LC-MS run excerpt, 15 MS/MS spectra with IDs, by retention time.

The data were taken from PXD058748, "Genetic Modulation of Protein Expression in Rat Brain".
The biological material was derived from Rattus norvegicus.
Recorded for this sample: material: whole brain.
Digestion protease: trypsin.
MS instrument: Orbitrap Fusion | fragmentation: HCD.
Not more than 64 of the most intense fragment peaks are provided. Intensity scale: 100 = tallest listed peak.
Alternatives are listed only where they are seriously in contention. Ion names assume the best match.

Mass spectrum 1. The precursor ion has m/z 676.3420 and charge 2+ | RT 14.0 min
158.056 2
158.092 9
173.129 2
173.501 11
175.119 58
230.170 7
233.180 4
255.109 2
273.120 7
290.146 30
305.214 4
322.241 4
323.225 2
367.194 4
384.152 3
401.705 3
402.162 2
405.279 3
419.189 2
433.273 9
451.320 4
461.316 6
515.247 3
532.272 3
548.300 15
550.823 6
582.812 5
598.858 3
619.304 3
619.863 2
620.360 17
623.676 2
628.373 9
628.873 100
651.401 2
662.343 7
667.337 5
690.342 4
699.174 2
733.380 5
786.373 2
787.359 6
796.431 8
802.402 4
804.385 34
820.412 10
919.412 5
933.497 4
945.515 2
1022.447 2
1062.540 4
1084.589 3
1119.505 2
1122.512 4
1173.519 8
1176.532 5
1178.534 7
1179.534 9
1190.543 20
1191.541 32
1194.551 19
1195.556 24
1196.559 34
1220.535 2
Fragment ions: y1 175.119, y2 290.146, y3 419.189, y4 532.272, y5 619.304, y6 690.342, y7 804.385, y8 919.412, b1 433.273, b2 548.300, b3 662.343, b4 733.380, b5 820.412, b6 933.497, b7 1062.540, y1-NH3 158.092, y2-NH3 273.120, y3-NH3 402.162, y4-NH3 515.247, y7-H2O 786.373, y7-NH3 787.359, b5-H2O 802.402, a1 405.279, prec-H2O++ 667.337, intact tag 305.214
Best hit: (tmtpro)-QDNASLEDR, probability 99%
Modified residues: a TMTpro tag on the N-terminus; Formula: C48[13C]7H91N15[15N]2O22; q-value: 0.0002; Protein: Zinc finger protein neuro-d4 (Dpf1, P56163); Precursor neutral mass: 1350.669 Da; Order taken from the database: none

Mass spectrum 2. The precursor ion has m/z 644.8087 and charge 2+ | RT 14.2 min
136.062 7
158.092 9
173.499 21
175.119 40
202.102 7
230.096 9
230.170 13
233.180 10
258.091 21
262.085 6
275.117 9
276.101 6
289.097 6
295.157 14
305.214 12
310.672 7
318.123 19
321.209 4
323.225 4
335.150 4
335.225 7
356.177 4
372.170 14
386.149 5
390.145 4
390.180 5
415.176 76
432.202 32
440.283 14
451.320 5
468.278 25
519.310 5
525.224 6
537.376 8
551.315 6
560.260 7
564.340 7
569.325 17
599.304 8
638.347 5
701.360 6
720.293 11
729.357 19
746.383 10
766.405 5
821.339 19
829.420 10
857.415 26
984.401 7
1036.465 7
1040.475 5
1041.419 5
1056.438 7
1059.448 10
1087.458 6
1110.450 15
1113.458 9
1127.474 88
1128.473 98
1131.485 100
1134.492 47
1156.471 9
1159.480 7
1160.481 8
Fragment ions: y1 175.119, y2 335.150, y3 432.202, y4 560.260, y5 720.293, y6 821.339, b1 468.278, b2 569.325, b3 729.357, b4 857.415, y1-NH3 158.092, y2-NH3 318.123, y3-NH3 415.176, b2-H2O 551.315, a1 440.283, a3 701.360, a4 829.420, C(cam)QP internal 386.149, TC(cam)Q internal 390.145, intact tag 305.214
Best hit: (tmtpro)-YTC(cam)QPC(cam)R, probability 99%
Modified residues: a TMTpro tag on the N-terminus, carbamidomethylation on C3 and carbamidomethylation on C6; Formula: C47[13C]7H86N14[15N]2O16S2; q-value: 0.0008; Precursor neutral mass: 1287.603 Da; Order taken from the database: none

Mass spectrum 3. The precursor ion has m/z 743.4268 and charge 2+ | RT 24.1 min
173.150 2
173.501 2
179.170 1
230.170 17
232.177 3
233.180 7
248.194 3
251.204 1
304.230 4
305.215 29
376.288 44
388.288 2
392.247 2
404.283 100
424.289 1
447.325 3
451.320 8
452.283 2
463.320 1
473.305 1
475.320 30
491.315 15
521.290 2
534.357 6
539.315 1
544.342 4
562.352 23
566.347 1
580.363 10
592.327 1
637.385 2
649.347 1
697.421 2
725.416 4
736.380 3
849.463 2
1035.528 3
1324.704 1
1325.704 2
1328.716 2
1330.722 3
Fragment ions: y1 451.320, y2 566.347, y3 637.385, b1 392.247, b2 521.290, b3 592.327, b4 649.347, b5 736.380, b6 849.463, b8 1035.528, intact tag 305.215
Best hit: (tmtpro)-SEAGSIADK(tmtpro), probability 90%
Modified residues: a TMTpro tag on the N-terminus and a TMTpro tag on K9; Formula: C51[13C]14H110N12[15N]4O22; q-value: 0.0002; Protein: Unc-80 homolog, NALCN channel complex subunit (Unc80, D3ZXX3); Precursor neutral mass: 1484.839 Da; Order taken from the database: none

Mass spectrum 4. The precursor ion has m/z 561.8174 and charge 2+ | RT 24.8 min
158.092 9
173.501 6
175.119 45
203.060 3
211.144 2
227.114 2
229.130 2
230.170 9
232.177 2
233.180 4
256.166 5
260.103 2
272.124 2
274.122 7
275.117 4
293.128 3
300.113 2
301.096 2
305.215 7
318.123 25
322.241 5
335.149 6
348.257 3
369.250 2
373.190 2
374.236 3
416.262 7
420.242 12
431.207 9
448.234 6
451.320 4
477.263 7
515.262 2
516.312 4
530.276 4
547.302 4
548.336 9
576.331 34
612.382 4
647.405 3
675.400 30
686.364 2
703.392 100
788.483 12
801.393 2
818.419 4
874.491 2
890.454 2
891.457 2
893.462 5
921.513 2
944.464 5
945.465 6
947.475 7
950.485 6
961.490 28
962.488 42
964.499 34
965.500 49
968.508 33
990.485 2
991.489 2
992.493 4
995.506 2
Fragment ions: y1 175.119, y2 335.149, y3 448.234, y4 547.302, y6 703.392, b1 420.242, b2 477.263, b3 576.331, b4 675.400, b5 788.483, y1-NH3 158.092, y2-NH3 318.123, y3-NH3 431.207, y4-NH3 530.276, y6-NH3 686.364, a3 548.336, a4 647.405, GVV internal 256.166, LC(cam) internal 274.122, GVVL internal 369.250, VLC(cam) internal 373.190, intact tag 305.215
Best hit: (tmtpro)-DGVVLC(cam)R, probability 99%
Modified residues: a TMTpro tag on the N-terminus and carbamidomethylation on C6; Formula: C41[13C]7H84N12[15N]2O14S; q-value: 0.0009; Protein: Rho guanine nucleotide exchange factor 7 (Arhgef7, A0A8I6AP31); Precursor neutral mass: 1121.620 Da; Order taken from the database: none

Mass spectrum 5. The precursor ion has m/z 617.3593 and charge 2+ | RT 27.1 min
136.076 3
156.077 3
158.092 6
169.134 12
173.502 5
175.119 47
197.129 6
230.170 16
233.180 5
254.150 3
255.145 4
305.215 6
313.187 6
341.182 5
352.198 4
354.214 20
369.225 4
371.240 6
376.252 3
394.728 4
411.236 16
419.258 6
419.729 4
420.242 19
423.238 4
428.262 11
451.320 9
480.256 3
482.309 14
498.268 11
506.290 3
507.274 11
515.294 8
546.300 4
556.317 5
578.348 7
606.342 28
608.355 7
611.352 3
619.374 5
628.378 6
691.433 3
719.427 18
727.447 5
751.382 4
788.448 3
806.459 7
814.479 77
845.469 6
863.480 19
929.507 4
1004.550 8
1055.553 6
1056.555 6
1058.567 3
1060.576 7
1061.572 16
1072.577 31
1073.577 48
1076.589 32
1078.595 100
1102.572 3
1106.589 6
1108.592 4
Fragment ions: y1 175.119, y3 371.240, y4 428.262, y5 515.294, y6 628.378, y7 727.447, y8 814.479, b1 420.242, b2 507.274, b3 606.342, b4 719.427, b5 806.459, b6 863.480, y1-NH3 158.092, y3-NH3 354.214, y4-NH3 411.236, y5-NH3 498.268, y6-NH3 611.352, b5-H2O 788.448, b6-H2O 845.469, a3 578.348, a4 691.433, prec-H2O++ 608.355, PV-CO internal 169.134, PV internal 197.129, GPV internal 254.150, SGPV internal 341.182, intact tag 305.215
Best hit: (tmtpro)-DSVISGPVR, probability 99%
Modified residues: a TMTpro tag on the N-terminus; Formula: C47[13C]7H93N13[15N]2O17; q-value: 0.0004; Precursor neutral mass: 1232.704 Da; Order taken from the database: P7-V8

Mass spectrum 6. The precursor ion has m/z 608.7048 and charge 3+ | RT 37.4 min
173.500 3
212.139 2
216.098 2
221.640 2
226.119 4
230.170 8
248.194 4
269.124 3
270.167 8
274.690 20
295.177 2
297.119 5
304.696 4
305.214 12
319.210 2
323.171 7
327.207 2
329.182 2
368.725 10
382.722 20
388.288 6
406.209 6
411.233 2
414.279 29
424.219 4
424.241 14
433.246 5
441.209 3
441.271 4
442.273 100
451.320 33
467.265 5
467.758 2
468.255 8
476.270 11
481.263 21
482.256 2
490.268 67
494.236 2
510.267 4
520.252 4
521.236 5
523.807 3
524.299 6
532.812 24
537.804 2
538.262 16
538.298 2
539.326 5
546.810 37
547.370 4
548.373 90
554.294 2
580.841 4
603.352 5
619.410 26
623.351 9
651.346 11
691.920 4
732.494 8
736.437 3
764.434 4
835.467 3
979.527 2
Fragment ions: y1 451.320, y2 548.373, y2++ 274.690, y3 619.410, y4 732.494, y10++ 691.920, b1 442.273, b1++ 221.640, b2 539.326, b2++ 270.167, b4 764.434, b4++ 382.722, b5++ 433.246, b6 979.527, b6++ 490.268, b7++ 546.810, b8++ 603.352, b5-H2O++ 424.241, b6-H2O++ 481.263, b7-H2O++ 537.804, b7-NH3++ 538.298, a1 414.279, a4 736.437, TN internal 216.098, PQ internal 226.119, PPQ internal 323.171, TNL internal 329.182, PPQT internal 424.219, PQTN internal 441.209, PPQTN internal 538.262, PQTNL internal 554.294, PPQTNL internal 651.346, intact tag 305.214
Best hit: (tmtpro)-HPPQTNLLAPK(tmtpro), probability 99%
Modified residues: a TMTpro tag on the N-terminus and a TMTpro tag on K11; Formula: C71[13C]14H140N18[15N]4O21; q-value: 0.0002; Protein: Protein-tyrosine kinase 2-beta (Ptk2b, P70600); Precursor neutral mass: 1823.093 Da; Order taken from the database: P3-Q4

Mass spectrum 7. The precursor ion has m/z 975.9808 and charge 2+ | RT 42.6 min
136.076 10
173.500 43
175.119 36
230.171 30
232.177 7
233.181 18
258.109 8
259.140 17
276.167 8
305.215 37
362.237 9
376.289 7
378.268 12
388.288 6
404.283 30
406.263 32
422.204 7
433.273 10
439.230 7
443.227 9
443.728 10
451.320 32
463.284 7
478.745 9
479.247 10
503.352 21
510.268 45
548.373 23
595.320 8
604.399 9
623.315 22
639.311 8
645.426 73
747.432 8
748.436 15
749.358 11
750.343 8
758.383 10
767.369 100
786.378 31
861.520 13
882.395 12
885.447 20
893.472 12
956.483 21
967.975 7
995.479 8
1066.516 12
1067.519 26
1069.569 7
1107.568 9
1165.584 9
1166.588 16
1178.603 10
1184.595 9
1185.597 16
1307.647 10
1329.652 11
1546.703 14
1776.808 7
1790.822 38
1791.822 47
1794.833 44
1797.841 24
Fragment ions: y1 175.119, y2 276.167, y3 439.230, y4 510.268, y5 639.311, y6 767.369, y7 882.395, y8 995.479, y9 1066.516, y10 1165.584, b1 406.263, b2 463.284, b3 623.315, b4 786.378, b5 885.447, b6 956.483, b7 1069.569, b8 1184.595, y2-NH3 259.140, y3-NH3 422.204, y6-H2O 749.358, y6-NH3 750.343, b8-H2O 1166.588, a1 378.268, a3 595.320, a4 758.383, QE internal 258.109, immonium Y 136.076, intact tag 305.215
Best hit: (tmtpro)-TGC(cam)YVALDQEAYTR, probability 99%
Modified residues: a TMTpro tag on the N-terminus and carbamidomethylation on C3; Formula: C78[13C]7H132N20[15N]2O28S; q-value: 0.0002; Protein: Arachidonate--CoA ligase (Slc27a4, A6JTS4); Precursor neutral mass: 1949.947 Da; Order taken from the database: none
Looks chimeric with: (tmtpro)-VVTC(cam)EVDAEPPK(tmtpro), charge 2, m/z 976.54; its peaks: y1 451.320, b2 503.352, y2 548.373, b3 604.399, y3 645.426, b5 893.472, b7 1107.568, b8 1178.603, b9 1307.647

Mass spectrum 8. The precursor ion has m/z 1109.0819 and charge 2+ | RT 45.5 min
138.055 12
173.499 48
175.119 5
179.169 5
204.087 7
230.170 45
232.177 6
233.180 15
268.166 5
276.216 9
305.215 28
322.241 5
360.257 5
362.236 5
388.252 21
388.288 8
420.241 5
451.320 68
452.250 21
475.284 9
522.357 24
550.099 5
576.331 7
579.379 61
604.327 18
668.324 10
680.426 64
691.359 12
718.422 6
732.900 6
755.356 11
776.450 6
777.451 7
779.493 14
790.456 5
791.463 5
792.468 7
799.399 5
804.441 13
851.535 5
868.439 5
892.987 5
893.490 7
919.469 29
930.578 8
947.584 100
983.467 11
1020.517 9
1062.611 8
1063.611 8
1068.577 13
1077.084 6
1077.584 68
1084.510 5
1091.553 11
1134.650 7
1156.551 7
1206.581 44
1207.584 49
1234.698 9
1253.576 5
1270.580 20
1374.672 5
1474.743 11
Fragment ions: y1 451.320, y2 522.357, y3 579.379, y4 680.426, y5 779.493, y7 947.584, y8 1062.611, y10 1234.698, b1 452.250, b3 668.324, b4 755.356, b5 868.439, b6 983.467, b7 1084.510, b9 1270.580, b2-CH4SO 475.284, b3-CH4SO 604.327, b4-CH4SO 691.359, b5-CH4SO 804.441, b6-CH4SO 919.469, b7-CH4SO 1020.517, b8-CH4SO 1091.553, b9-CH4SO 1206.581, b11-CH4SO 1374.672, prec-CH4SO++ 1077.084, PAV internal 268.166, intact tag 305.215, y8 isotope 1063.611, b9-CH4SO isotope 1207.584
Best hit: (tmtpro)-M(ox)SESLDTADPAVTGAK(tmtpro), probability 99%
Modified residues: a TMTpro tag on the N-terminus, oxidation on M1 and a TMTpro tag on K16; Formula: C81[13C]14H159N19[15N]4O34S; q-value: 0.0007; Protein: Ras-related protein Rab-3A (Rab3a, P63012); Precursor neutral mass: 2216.149 Da; Order taken from the database: S2-E3, P10-A11

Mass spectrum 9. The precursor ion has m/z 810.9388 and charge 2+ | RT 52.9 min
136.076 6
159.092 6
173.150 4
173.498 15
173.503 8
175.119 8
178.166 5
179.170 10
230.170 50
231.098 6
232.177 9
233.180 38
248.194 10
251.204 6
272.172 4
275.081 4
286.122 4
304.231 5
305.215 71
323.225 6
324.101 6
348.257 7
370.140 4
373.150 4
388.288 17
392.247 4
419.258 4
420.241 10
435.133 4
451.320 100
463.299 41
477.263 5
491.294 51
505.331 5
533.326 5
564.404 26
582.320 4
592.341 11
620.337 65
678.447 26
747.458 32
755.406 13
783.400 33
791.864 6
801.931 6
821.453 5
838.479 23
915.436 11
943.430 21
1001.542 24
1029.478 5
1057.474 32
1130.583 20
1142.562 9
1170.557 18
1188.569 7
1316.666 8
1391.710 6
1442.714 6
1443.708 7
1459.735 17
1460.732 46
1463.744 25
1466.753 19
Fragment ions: y1 451.320, y2 564.404, y3 678.447, y4 838.479, y5 1001.542, y6 1130.583, b1 491.294, b2 620.337, b3 783.400, b4 943.430, b5 1057.474, b6 1170.557, y4-NH3 821.453, a1 463.299, a2 592.341, a3 755.406, a4 915.436, a5 1029.478, a6 1142.562, prec-H2O++ 801.931, C(cam)N internal 275.081, YC(cam) internal 324.101, immonium Y 136.076, immonium W 159.092, intact tag 305.215
Best hit: (tmtpro)-WEYC(cam)NLK(tmtpro), probability 99%
Modified residues: a TMTpro tag on the N-terminus, carbamidomethylation on C4 and a TMTpro tag on K7; Formula: C62[13C]14H115N13[15N]4O19S; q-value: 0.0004; Protein: Plasminogen (Plg, Q01177); Precursor neutral mass: 1619.863 Da; Order taken from the database: none

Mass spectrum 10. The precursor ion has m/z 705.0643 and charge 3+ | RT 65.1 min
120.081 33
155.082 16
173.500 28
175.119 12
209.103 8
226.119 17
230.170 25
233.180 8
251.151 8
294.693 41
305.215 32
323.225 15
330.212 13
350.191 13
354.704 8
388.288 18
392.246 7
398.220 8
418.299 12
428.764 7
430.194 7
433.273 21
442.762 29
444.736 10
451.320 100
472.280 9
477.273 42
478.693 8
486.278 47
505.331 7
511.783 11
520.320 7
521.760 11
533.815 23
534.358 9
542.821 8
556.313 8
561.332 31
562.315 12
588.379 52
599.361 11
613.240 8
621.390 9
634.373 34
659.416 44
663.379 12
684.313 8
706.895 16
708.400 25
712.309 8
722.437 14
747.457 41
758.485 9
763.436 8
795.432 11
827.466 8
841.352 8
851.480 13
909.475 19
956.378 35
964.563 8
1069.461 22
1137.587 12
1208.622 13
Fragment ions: y1 451.320, y2 588.379, y2++ 294.693, y3 659.416, y3++ 330.212, y4 758.485, b1 433.273, b2 561.332, b3 708.400, b4 795.432, b5 909.475, b7 1137.587, b8 1208.622, SNLD internal 430.194, immonium F 120.081, intact tag 305.215
Best hit: (tmtpro)-QQFSNLDAFVAHK(tmtpro), probability 99%
Modified residues: a TMTpro tag on the N-terminus and a TMTpro tag on K13; Formula: C84[13C]14H151N21[15N]4O26; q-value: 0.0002; Precursor neutral mass: 2112.171 Da; Order taken from the database: L6-D7

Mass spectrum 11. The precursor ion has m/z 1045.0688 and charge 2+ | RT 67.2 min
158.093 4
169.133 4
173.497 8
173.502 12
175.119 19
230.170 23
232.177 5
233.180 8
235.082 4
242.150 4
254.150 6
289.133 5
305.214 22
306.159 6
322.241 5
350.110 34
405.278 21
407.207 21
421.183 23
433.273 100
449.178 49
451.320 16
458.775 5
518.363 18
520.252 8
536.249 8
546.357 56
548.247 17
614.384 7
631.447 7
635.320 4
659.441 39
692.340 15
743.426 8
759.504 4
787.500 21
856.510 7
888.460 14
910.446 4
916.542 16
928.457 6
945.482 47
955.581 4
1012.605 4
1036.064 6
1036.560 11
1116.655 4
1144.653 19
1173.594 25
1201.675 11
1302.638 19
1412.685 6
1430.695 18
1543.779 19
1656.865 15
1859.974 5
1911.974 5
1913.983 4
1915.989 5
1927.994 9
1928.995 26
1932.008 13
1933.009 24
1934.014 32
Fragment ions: y1 175.119, y2 306.159, y3 407.207, y4 536.249, y5 635.320, y6 692.340, y8 888.460, y9 945.482, y11 1173.594, y12 1302.638, y13 1430.695, y14 1543.779, y15 1656.865, b1 433.273, b2 546.357, b3 659.441, b4 787.500, b5 916.542, b7 1144.653, b8 1201.675, y1-NH3 158.093, y2-NH3 289.133, y9-NH3 928.457, y13-H2O 1412.685, a1 405.278, a2 518.363, a3 631.447, a4 759.504, a7 1116.655, prec-H2O++ 1036.064, prec-NH3++ 1036.560, LQ internal 242.150, VGP internal 254.150, intact tag 305.214
Best hit: (tmtpro)-QLLQEEVGPVGVETMR, probability 99%
Modified residues: a TMTpro tag on the N-terminus; Formula: C84[13C]7H154N22[15N]2O29S; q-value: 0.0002; Protein: D-lactate dehydrogenase (cytochrome) (Ldhd, Q7TPJ4); Precursor neutral mass: 2088.123 Da; Order taken from the database: E6-V7, P9-V10

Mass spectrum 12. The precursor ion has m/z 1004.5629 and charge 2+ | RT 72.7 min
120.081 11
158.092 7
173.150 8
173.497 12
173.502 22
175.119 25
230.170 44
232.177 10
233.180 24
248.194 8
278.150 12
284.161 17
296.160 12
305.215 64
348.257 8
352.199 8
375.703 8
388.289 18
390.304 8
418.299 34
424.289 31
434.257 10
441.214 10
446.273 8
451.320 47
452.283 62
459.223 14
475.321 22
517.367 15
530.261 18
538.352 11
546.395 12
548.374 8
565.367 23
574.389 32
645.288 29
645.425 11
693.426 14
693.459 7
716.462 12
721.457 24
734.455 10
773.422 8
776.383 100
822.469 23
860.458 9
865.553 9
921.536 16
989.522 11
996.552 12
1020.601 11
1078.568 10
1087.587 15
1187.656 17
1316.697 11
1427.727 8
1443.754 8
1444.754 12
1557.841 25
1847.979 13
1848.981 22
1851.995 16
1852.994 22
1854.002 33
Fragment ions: y1 175.119, y4 446.273, y7 773.422, y8 860.458, y10 1087.587, y13 1443.754, b1 452.283, b2 565.367, b3 693.426, b4 822.469, b5 921.536, b6 1020.601, y1-NH3 158.092, a1 424.289, immonium F 120.081, intact tag 305.215, y13 isotope 1444.754
Best hit: (tmtpro)-FIQEVVQSQQAAVTR, probability 99%
Modified residues: a TMTpro tag on the N-terminus; Formula: C82[13C]7H147N23[15N]2O27; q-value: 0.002; Protein: Rho guanine nucleotide exchange factor 1 (Arhgef1, Q9Z1I6); Precursor neutral mass: 2007.111 Da; Order taken from the database: Q9-A11, A12-T14

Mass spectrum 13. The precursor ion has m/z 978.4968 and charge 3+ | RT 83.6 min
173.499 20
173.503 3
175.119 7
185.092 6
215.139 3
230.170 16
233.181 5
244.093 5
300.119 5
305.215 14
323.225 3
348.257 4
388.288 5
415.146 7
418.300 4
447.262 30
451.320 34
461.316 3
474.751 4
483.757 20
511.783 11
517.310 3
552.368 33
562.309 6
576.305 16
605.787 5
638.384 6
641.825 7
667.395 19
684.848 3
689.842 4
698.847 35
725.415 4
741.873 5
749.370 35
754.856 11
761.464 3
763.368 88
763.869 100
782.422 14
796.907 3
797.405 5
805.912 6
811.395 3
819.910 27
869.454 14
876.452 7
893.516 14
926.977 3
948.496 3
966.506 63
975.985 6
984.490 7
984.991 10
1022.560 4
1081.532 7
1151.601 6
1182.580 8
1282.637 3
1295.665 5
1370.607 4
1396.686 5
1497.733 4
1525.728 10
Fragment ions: y1 451.320, y2 552.368, y3 667.395, y4 782.422, y5 869.454, y6 966.506, y6++ 483.757, y7 1081.532, y8 1182.580, y9 1295.665, b1 461.316, b5 893.516, b5++ 447.262, b6 1022.560, b6++ 511.783, b7 1151.601, b7++ 576.305, b8 1282.637, b8++ 641.825, b9 1396.686, b9++ 698.847, b10 1525.728, b10++ 763.368, b11++ 819.910, b12++ 876.452, b13++ 926.977, b14++ 984.490, y6-H2O 948.496, y6-H2O++ 474.751, b4-NH3 761.464, b9-H2O++ 689.842, b10-NH3++ 754.856, b11-NH3++ 811.395, b14-NH3++ 975.985, a10 1497.733, PS internal 185.092, LT internal 215.139, NE internal 244.093, DPS internal 300.119, DPSD internal 415.146, intact tag 305.215, b10++ isotope 763.869, b14++ isotope 984.991
Best hit: (tmtpro)-RGLFDEEMNEILTDPSDDTK(tmtpro), probability 99%
Modified residues: a TMTpro tag on the N-terminus and a TMTpro tag on K20; Formula: C113[13C]14H203N27[15N]4O45S; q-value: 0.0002; Protein: Plectin (Plec, P30427); Precursor neutral mass: 2932.469 Da; Order taken from the database: G2-D5

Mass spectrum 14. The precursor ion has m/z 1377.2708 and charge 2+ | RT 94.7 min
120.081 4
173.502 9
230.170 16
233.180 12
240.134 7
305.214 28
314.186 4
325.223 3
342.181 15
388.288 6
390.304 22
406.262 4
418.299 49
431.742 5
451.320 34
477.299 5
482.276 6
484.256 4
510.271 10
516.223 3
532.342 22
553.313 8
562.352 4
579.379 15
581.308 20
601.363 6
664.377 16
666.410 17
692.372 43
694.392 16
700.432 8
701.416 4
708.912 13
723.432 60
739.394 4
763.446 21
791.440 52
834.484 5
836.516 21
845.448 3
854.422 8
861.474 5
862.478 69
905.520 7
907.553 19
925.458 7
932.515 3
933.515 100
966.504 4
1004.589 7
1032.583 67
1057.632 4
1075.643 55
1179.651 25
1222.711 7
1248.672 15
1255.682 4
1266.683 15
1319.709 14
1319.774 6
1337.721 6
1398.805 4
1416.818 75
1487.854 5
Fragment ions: y1 451.320, y2 579.379, y3 666.410, y4 723.432, y5 836.516, y6 907.553, y8 1075.643, y9 1222.711, y10 1319.774, y11 1416.818, y11++ 708.912, y12 1487.854, y14++ 861.474, b1 418.299, b2 532.342, b3 692.372, b4 791.440, b5 862.478, b6 933.515, b7 1032.583, b8 1179.651, b9 1266.683, b10 1337.721, y2-NH3 562.352, y8-H2O 1057.632, y11-H2O 1398.805, b5-NH3 845.448, b9-H2O 1248.672, b10-H2O 1319.709, a1 390.304, a3 664.377, a4 763.446, a5 834.484, a6 905.520, a7 1004.589, PAA internal 240.134, PPF internal 342.181, PFPAA internal 484.256, PPFPA internal 510.271, PPFPAA internal 581.308, immonium F 120.081, intact tag 305.214
Best hit: (tmtpro)-INC(cam)VAAVFSAPPFPAAIGSQK(tmtpro), probability 99%
Modified residues: a TMTpro tag on the N-terminus, carbamidomethylation on C3 and a TMTpro tag on K21; Formula: C114[13C]14H203N27[15N]4O33S; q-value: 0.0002; Protein: Pleckstrin and Sec7 domain containing 3 (Psd3, A0A8I5Y8H6); Precursor neutral mass: 2752.527 Da; Order taken from the database: P14-A15

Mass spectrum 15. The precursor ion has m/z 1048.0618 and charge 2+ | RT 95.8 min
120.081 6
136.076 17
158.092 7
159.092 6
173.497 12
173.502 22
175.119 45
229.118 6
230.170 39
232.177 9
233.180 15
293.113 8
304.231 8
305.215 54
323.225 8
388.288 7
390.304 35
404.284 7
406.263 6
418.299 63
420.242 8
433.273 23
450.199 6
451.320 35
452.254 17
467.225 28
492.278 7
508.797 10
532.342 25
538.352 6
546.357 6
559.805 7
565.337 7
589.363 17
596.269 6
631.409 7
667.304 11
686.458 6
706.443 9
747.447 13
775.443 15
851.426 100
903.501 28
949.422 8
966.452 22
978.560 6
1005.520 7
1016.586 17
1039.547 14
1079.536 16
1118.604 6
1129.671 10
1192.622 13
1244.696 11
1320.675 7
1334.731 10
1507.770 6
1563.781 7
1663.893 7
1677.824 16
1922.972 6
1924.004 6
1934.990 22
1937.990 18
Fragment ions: y1 175.119, y3 467.225, y4 596.269, y5 667.304, y7 851.426, y8 966.452, y9 1079.536, y10 1192.622, y11 1320.675, y13 1563.781, y14 1677.824, b1 418.299, b2 532.342, b3 589.363, b4 775.443, b5 903.501, b6 1016.586, b7 1129.671, b8 1244.696, y1-NH3 158.092, y3-NH3 450.199, y8-NH3 949.422, a1 390.304, a4 747.447, prec-NH3++ 1039.547, ID internal 229.118, EY internal 293.113, immonium Y 136.076, immonium W 159.092, intact tag 305.215
Best hit: (tmtpro)-LNGWQLIDLAAEYER, probability 99%
Modified residues: a TMTpro tag on the N-terminus; Formula: C89[13C]7H148N22[15N]2O28; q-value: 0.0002; Precursor neutral mass: 2094.109 Da; Order taken from the database: L9-A10, Y13-E14